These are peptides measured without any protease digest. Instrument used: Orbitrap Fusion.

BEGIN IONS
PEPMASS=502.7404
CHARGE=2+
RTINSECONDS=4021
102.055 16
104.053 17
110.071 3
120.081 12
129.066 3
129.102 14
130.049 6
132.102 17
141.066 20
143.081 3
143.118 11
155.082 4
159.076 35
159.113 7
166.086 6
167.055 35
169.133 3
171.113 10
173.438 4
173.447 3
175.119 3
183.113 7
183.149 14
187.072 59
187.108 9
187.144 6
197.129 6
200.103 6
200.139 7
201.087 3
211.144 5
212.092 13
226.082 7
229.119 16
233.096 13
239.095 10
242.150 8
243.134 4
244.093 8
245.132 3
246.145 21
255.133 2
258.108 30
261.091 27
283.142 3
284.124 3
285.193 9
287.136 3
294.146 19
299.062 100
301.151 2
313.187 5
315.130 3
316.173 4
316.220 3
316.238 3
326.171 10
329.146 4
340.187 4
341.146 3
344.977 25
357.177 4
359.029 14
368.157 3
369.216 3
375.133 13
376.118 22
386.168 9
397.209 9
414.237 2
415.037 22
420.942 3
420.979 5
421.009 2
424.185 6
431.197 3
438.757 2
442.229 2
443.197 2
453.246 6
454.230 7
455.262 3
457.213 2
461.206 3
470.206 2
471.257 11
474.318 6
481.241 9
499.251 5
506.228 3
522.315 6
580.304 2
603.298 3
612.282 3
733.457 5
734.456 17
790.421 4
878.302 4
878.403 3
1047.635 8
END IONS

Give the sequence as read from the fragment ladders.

Taking the precursor at m/z 502.7404 with its charge of 2+, we get a neutral mass of 1003.466 Da.

y series read C-terminus first; origin at water plus a proton (19.018):
y1 132.102: +113.084 = L/I
y2 246.145: +114.043 = N
y4 506.228: +260.083 = tentatively E + M, order unknown
Delta mass, final y ion to intact peptide (MH+): 498.25 = unidentified residues

In the b series, reading runs from the N-terminus and begins at a proton (1.007):
b? 187.072: +186.065 = tentatively W, or A + D, or E + G, order unknown
b? 258.108: +71.036 = A
b? 329.146: +71.038 = A
b? 386.168: +57.022 = G
b? 499.251: +113.083 = L/I

What the steps support is {186.065}AAGL{260.083}NL; they leave the rest open. L = Leu or Ile.

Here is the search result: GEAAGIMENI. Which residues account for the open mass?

GE accounts for the 186.065 gap (calc. 186.064).
ME accounts for the 260.083 gap (calc. 260.083).
The whole peptide comes to 1003.464 Da, against 1003.466 measured.

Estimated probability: 99%
Interpreted peaks: 102.055 is Imm-E, 104.053 is Imm-M, 132.102 is y1, 159.076 is a2, 187.072 is b2, 200.103 is int. AAG, 229.119 is y2-17, 242.150 is int. AGI, 246.145 is y2, 258.108 is b3, 301.151 is a4, 313.187 is int. AAGI, 329.146 is b4, 357.177 is y3-18, 368.157 is b5-18, 375.133 is int. MEN, 386.168 is b5, 431.197 is int. GIME, 471.257 is a6, 481.241 is b6-18, 499.251 is b6, 506.228 is y4, 612.282 is b7-18